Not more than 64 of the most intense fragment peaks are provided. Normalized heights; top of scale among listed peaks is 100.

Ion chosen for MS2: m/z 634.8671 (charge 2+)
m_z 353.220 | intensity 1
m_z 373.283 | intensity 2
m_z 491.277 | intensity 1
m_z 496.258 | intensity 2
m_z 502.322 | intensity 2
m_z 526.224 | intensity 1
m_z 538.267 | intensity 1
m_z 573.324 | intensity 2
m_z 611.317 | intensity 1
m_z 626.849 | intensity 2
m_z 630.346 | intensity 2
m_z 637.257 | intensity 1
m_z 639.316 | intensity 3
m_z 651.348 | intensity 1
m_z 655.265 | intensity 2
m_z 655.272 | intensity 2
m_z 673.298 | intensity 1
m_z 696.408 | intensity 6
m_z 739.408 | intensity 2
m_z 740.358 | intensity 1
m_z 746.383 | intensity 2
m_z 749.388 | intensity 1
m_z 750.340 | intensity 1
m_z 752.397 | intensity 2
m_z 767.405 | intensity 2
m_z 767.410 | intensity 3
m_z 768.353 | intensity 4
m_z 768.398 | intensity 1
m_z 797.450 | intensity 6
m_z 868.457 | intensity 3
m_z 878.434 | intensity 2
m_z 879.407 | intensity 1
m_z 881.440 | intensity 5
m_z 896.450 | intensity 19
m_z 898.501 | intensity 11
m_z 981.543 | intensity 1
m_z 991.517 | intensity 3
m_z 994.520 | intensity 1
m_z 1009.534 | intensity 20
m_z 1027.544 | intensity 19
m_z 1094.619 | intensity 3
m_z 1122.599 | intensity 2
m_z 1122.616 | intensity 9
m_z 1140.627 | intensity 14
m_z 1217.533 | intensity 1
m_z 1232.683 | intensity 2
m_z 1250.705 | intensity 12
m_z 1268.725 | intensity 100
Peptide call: KLETTGHEIIK, probability 0.99
Modified residues: none | Chemical formula: C56H97N15O18 | Monoisotopic mass: 1267.7136 Da | Error: +4.8 ppm | Explained intensity: 80% | Cleavages seen: 10 of 10 | From protein: Dihydrolipoyl dehydrogenase (lpdA, A0A3M7TG06) | Position in protein: 426-436 | Measured neutral mass: 1267.720 Da | Order not fixed by the main ion series: none
What each peak is:
m_z 353.220 | intensity 1 | id b3-H2O
m_z 373.283 | intensity 2 | id y3
m_z 491.277 | intensity 1 | id none
m_z 496.258 | intensity 2 | id none
m_z 502.322 | intensity 2 | id y4
m_z 526.224 | intensity 1 | id none
m_z 538.267 | intensity 1 | id none
m_z 573.324 | intensity 2 | id b5
m_z 611.317 | intensity 1 | id none
m_z 626.849 | intensity 2 | id none
m_z 630.346 | intensity 2 | id b6
m_z 637.257 | intensity 1 | id none
m_z 639.316 | intensity 3 | id none
m_z 651.348 | intensity 1 | id none
m_z 655.265 | intensity 2 | id none
m_z 655.272 | intensity 2 | id none
m_z 673.298 | intensity 1 | id none
m_z 696.408 | intensity 6 | id y6
m_z 739.408 | intensity 2 | id a7
m_z 740.358 | intensity 1 | id none
m_z 746.383 | intensity 2 | id none
m_z 749.388 | intensity 1 | id b7-H2O
m_z 750.340 | intensity 1 | id none
m_z 752.397 | intensity 2 | id none
m_z 767.405 | intensity 2 | id b7
m_z 767.410 | intensity 3 | id none
m_z 768.353 | intensity 4 | id none
m_z 768.398 | intensity 1 | id none
m_z 797.450 | intensity 6 | id y7
m_z 868.457 | intensity 3 | id a8
m_z 878.434 | intensity 2 | id b8-H2O
m_z 879.407 | intensity 1 | id none
m_z 881.440 | intensity 5 | id none
m_z 896.450 | intensity 19 | id b8
m_z 898.501 | intensity 11 | id y8
m_z 981.543 | intensity 1 | id a9
m_z 991.517 | intensity 3 | id b9-H2O
m_z 994.520 | intensity 1 | id none
m_z 1009.534 | intensity 20 | id b9
m_z 1027.544 | intensity 19 | id y9
m_z 1094.619 | intensity 3 | id a10
m_z 1122.599 | intensity 2 | id none
m_z 1122.616 | intensity 9 | id b10
m_z 1140.627 | intensity 14 | id y10
m_z 1217.533 | intensity 1 | id none
m_z 1232.683 | intensity 2 | id none
m_z 1250.705 | intensity 12 | id none
m_z 1268.725 | intensity 100 | id p

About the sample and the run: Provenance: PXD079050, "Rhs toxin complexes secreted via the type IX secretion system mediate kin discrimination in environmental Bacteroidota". Biological source: Chryseobacterium nematophagum. Conditions of this sample: material: culture supernatant (secreted proteins); time: overnight culture; extract: TCA precipitation. For digestion, trypsin was used. MS instrument: timsTOF HT.